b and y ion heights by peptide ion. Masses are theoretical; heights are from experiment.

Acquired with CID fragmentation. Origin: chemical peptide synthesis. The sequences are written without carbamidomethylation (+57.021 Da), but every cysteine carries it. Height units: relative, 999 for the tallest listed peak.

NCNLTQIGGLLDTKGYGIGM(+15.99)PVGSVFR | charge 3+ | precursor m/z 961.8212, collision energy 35
275.081; 30 b2 | 381.219; 10 y7 2+ | 389.124; 40 b3 | 502.208; 130 b4 | 508.288; 10 y4 |
539.789; 10 y10 2+ | 565.309; 80 y5 | 568.300; 40 y11 2+ | 603.255; 40 b5 | 649.832; 10 y12 2+ |
664.378; 20 y6 | 678.342; 50 y13 2+ | 731.314; 50 b6 | 742.390; 60 y14 2+ | 761.430; 290 y7 |
764.893; 20 b14 2+ | 792.914; 230 y15 2+ | 844.398; 160 b7 | 850.427; 220 y16 2+ | 874.935; 90 b16 2+ |
901.420; 290 b8 | 903.446; 50 b17 2+ | 906.969; 110 y17 2+ | 908.466; 60 y8 | 965.487; 20 y9 |
988.499; 90 b19 2+ | 992.022; 230 y19 2+ | 1020.533; 999 y20 2+ | 1062.017; 20 b20 2+ | 1071.525; 70 b10 |
1077.075; 410 y21 2+ | 1078.571; 170 y10 | 1110.543; 30 b21 2+ | 1135.593; 170 y11 | 1141.104; 290 y22 2+ |
1160.077; 100 b22 2+ | 1184.609; 70 b11 | 1188.588; 30 b23 2+ | 1191.628; 789 y23 2+ | 1248.170; 260 y24 2+ |
1281.638; 50 b25 2+ | 1298.656; 40 y12 | 1299.636; 80 b12 | 1305.191; 450 y25 2+ | 1355.678; 90 y13 |
1400.684; 30 b13 | 1584.820; 30 y15 | 1585.800; 20 b15

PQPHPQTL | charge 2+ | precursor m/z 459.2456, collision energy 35
226.119; 959 b2 | 233.150; 150 y2 | 343.174; 250 b6 2+ | 346.690; 10 y6 2+ | 361.208; 30 y3 |
393.698; 330 b7 2+ | 557.283; 40 b5 | 595.320; 10 y5 | 685.342; 230 b6 | 692.373; 999 y6 |
786.389; 20 b7 | 820.431; 30 y7

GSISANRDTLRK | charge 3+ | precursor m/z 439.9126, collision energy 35
145.061; 10 b2 | 259.176; 50 y4 2+ | 345.177; 20 b4 | 451.762; 40 y7 2+ | 487.281; 120 y8 2+ |
530.797; 999 y9 2+ | 586.313; 20 b11 2+ | 587.339; 320 y10 2+ | 801.385; 10 b8

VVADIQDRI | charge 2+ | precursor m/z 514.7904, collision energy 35
199.144; 250 b2 | 270.181; 50 b3 | 288.203; 50 y2 | 322.690; 20 y5 2+ | 385.208; 60 b4 |
403.230; 70 y3 | 415.722; 70 y7 2+ | 449.243; 300 b8 2+ | 465.256; 40 y8 2+ | 498.292; 140 b5 |
531.289; 250 y4 | 626.351; 50 b6 | 644.373; 120 y5 | 741.378; 30 b7 | 759.400; 250 y6 |
830.437; 999 y7 | 897.479; 50 b8 | 929.505; 20 y8

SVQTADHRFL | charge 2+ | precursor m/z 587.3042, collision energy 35
187.108; 81 b2 | 279.170; 54 y2 | 315.166; 135 b3 | 344.182; 81 y5 2+ | 379.701; 54 y6 2+ |
416.214; 189 b4 | 430.225; 162 y7 2+ | 435.271; 243 y3 | 448.223; 189 b8 2+ | 487.251; 189 b5 |
494.254; 405 y8 2+ | 521.757; 999 b9 2+ | 543.788; 567 y9 2+ | 572.330; 756 y4 | 602.278; 135 b6 |
687.357; 432 y5 | 739.337; 108 b7 | 758.394; 378 y6 | 859.442; 567 y7 | 895.438; 108 b8 |
987.501; 189 y8

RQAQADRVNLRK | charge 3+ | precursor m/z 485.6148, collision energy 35
393.259; 999 y6 2+ | 413.718; 399 b7 2+ | 585.839; 399 y10 2+ | 649.868; 399 y11 2+ | 654.866; 200 b11 2+ |
670.327; 799 b6

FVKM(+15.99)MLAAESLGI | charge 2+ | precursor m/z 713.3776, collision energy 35
247.144; 30 b2 | 302.207; 120 y3 | 375.239; 20 b3 | 383.703; 100 b6 2+ | 389.239; 200 y4 |
419.222; 10 b7 2+ | 454.740; 150 b8 2+ | 518.282; 460 y5 | 519.262; 200 b9 2+ | 522.274; 70 b4 |
562.778; 400 b10 2+ | 589.319; 509 y6 | 590.309; 260 y11 2+ | 619.320; 290 b11 2+ | 639.843; 270 y12 2+ |
647.830; 549 b12 2+ | 653.315; 190 b5 | 660.356; 480 y7 | 766.399; 849 b6 | 773.440; 260 y8 |
837.436; 899 b7 | 904.481; 50 y9 | 908.473; 999 b8 | 1037.516; 639 b9 | 1051.516; 100 y10 |
1124.548; 310 b10 | 1179.611; 190 y11 | 1237.632; 90 b11 | 1294.653; 40 b12

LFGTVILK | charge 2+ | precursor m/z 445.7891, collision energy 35
260.197; 10 y2 | 261.160; 280 b2 | 318.181; 10 b3 | 373.281; 10 y3 | 389.247; 10 y7 2+ |
472.349; 20 y4 | 573.397; 20 y5 | 630.419; 999 y6 | 631.381; 310 b6 | 744.465; 10 b7 |
777.487; 110 y7

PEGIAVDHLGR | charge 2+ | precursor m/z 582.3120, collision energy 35
175.119; 30 y1 | 227.103; 150 b2 | 232.140; 50 y2 | 284.124; 220 b3 | 299.159; 20 y5 2+ |
345.224; 100 y3 | 348.693; 20 y6 2+ | 384.212; 70 y7 2+ | 397.208; 180 b4 | 410.203; 40 b8 2+ |
440.754; 100 y8 2+ | 466.745; 50 b9 2+ | 468.245; 130 b5 | 469.264; 370 y9 2+ | 482.283; 460 y4 |
495.256; 10 b10 2+ | 533.786; 160 y10 2+ | 567.314; 140 b6 | 597.310; 380 y5 | 682.341; 160 b7 |
696.379; 410 y6 | 767.416; 999 y7 | 819.400; 40 b8 | 880.500; 70 y8 | 932.484; 70 b9 |
937.521; 430 y9 | 989.505; 50 b10 | 1066.564; 60 y10

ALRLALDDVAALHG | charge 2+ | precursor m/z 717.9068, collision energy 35
213.098; 110 y2 | 326.182; 60 y3 | 341.230; 20 b3 | 397.219; 40 y4 | 454.314; 10 b4 |
468.257; 50 y5 | 484.282; 40 b9 2+ | 519.801; 110 b10 2+ | 525.351; 10 b5 | 555.319; 100 b11 2+ |
567.325; 180 y6 | 611.861; 40 b12 2+ | 625.846; 30 y12 2+ | 638.435; 50 b6 | 680.391; 759 b13 2+ |
682.352; 190 y7 | 753.462; 210 b7 | 797.379; 40 y8 | 868.489; 290 b8 | 910.463; 20 y9 |
967.557; 80 b9 | 981.500; 10 y10 | 1038.594; 140 b10 | 1094.584; 30 y11 | 1109.631; 340 b11 |
1222.715; 999 b12

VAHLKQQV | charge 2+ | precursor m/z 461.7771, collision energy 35
171.113; 10 b2 | 246.145; 20 y2 | 308.172; 130 b3 | 339.208; 30 b6 2+ | 374.203; 20 y3 |
376.724; 999 y6 2+ | 403.238; 120 b7 2+ | 412.243; 410 y7 2+ | 421.256; 80 b4 | 502.298; 100 y4 |
549.351; 30 b5 | 615.382; 160 y5 | 677.409; 40 b6 | 752.441; 60 y6 | 823.478; 10 y7

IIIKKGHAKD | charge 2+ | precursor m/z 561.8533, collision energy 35
227.175; 110 b2 | 262.140; 40 y2 | 327.239; 30 b6 2+ | 333.177; 40 y3 | 340.259; 30 b3 |
392.227; 10 y7 2+ | 431.287; 30 b8 2+ | 448.769; 310 y8 2+ | 468.354; 10 b4 | 470.236; 10 y4 |
495.335; 999 b9 2+ | 505.311; 130 y9 2+ | 527.257; 100 y5 | 596.449; 50 b5 | 653.471; 20 b6 |
655.352; 140 y6 | 783.447; 130 y7 | 790.530; 70 b7 | 861.567; 90 b8 | 896.531; 200 y8

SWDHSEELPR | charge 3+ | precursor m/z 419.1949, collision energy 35
272.172; 123 y2 | 274.119; 193 b2 | 365.690; 18 y6 2+ | 371.643; 53 b6 2+ | 385.256; 88 y3 |
434.220; 35 y7 2+ | 436.164; 53 b7 2+ | 491.733; 999 y8 2+ | 492.707; 543 b8 2+ | 514.298; 88 y4 |
584.773; 175 y9 2+ | 730.373; 18 y6 | 871.322; 18 b7

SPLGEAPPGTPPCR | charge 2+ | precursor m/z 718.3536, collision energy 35
298.176; 20 b3 | 355.198; 20 b4 | 432.202; 10 y3 | 441.219; 50 y8 2+ | 484.240; 80 b5 |
529.255; 310 y4 | 555.277; 350 b6 | 626.311; 70 y12 2+ | 630.303; 20 y5 | 652.330; 30 b7 |
674.838; 30 y13 2+ | 687.324; 30 y6 | 784.377; 80 y7 | 806.404; 10 b9 | 881.430; 999 y8 |
907.452; 220 b10 | 952.467; 190 y9 | 1081.510; 30 y10 | 1138.531; 80 y11